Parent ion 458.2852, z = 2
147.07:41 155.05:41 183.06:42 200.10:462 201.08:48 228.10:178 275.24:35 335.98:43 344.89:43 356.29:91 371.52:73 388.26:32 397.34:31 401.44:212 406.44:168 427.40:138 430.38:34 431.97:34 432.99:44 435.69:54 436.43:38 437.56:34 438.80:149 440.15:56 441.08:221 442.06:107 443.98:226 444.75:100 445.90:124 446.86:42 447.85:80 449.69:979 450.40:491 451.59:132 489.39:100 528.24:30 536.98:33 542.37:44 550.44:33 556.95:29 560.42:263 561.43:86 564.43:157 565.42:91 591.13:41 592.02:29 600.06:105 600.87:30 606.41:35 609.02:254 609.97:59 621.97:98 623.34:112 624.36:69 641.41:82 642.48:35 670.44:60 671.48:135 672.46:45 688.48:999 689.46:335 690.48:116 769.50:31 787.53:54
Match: NIQATLKK
Est. probability: 99%
Modified residues: none | Elemental formula: C40H74N12O12 | Precursor mass error: +1.0 ppm | Explained intensity: 55% | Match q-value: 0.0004
Assignments: 147.07: y1; 275.24: y2; 388.26: y3; 489.39: y4; 560.42: y5; 688.48: y6; 401.44: y7^2; 228.10: b2; 356.29: b3; 427.40: b4; 528.24: b5; 641.41: b6; 769.50: b7; 542.37: y5-18; 670.44: y6-18; 671.48: y6-17; 623.34: b6-18; 200.10: a2; 449.69: prec-18^2; 561.43: y5+i; 642.48: b6+i; 672.46: y6-17+i; 689.46: y6+i

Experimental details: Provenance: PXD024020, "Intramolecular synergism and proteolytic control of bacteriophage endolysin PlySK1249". Species in the dataset: Streptococcus agalactiae FSL S3-026 and Streptococcus dysgalactiae subsp. equisimilis SK1249. The study examines how the multidomain architecture of the Streptococcus dysgalactiae phage endolysin PlySK1249 (amidase, LysM binding and CHAP endopeptidase domains) contributes to lysis and how host cell wall proteases cleave it. LC-MS/MS was used for three purposes: peptidoglycan digests from the full enzyme and truncated constructs, gel bands of proteolysed endolysin, and size-exclusion fractions of a cell wall protein extract, to identify the proteases. For digestion, trypsin was used. Low-resolution MS/MS; allow 0.5 m/z on fragment masses.